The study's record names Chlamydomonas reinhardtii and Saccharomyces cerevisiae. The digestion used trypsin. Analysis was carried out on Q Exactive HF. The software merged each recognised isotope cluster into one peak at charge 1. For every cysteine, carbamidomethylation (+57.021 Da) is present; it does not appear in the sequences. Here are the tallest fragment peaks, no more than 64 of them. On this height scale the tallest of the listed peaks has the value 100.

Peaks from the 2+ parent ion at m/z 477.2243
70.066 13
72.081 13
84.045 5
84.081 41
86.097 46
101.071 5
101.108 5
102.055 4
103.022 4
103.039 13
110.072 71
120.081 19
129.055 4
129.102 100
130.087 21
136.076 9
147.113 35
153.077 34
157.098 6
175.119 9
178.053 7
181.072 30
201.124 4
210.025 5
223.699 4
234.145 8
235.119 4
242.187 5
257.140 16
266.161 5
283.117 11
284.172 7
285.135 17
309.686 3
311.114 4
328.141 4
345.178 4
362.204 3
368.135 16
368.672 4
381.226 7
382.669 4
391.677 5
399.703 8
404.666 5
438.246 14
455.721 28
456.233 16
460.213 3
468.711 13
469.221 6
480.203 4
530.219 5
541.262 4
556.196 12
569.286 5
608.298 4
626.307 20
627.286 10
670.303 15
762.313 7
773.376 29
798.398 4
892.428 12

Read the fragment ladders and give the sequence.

The precursor sits at m/z 477.2243 with charge 2+, so the neutral mass is 952.434 Da.

Reading the y ions from the C-terminus, with water plus a proton (19.018) as the start:
y1 147.113: +128.095 = K
y2 284.172: +137.059 = H
y3 381.226: +97.054 = P
y4 438.246: +57.020 = G
y5 569.286: +131.040 = M
y6 626.307: +57.021 = G
y7 773.376: +147.069 = F
Taking the last y ion from MH+ leaves 180.07 = H with the terminal +43.01

b series, read from the N-terminus, starting from a proton (1.007):
b1 181.072: +180.065 = H with the terminal +43.01
b2 328.141: +147.069 = F

The match is the peptide (+43.01)-HFGMGPHK. Its calculated mass is 952.434 Da.

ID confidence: 0.90
Fragment annotation: 147.113 = y1+, 284.172 = y2+, 381.226 = y3+, 438.246 = y4+, 569.286 = y5+, 626.307 = y6+, 773.376 = y7+, 181.072 = b1+, 328.141 = b2+, 129.102 = y1-H2O+, 130.087 = y1-NH3+, 266.161 = y2-H2O+, 153.077 = a1+, 468.711 = parent-NH3++, 70.066 = immonium P, 84.081 = immonium K-NH3, 101.108 = immonium K, 110.072 = immonium H, 120.081 = immonium F